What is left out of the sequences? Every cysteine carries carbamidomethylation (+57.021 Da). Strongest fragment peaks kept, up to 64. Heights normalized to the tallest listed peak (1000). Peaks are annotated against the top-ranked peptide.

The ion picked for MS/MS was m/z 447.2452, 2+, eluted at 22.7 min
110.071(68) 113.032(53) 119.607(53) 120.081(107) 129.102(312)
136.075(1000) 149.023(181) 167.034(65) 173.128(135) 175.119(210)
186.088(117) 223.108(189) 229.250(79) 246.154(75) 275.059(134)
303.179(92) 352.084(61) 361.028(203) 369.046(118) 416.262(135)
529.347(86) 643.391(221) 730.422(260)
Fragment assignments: 175.119: y_1, 303.179: y_2, 416.262: y_3, 529.347: y_4, 643.391: y_5, 730.422: y_6, 223.108: a_2, 136.075: immonium Y
Peptide: YSNILQR
Match probability: 99%
Formula: C39H64N12O12; Calculated mass: 892.4767 Da; Precursor error: -0.9 ppm; Matched intensity: 55%; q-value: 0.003; Order taken from the database: none

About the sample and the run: Sample conditions: organism: Plasmodium falciparum. The digest was prepared with trypsin. The technique used to fragment the peptides was HCD.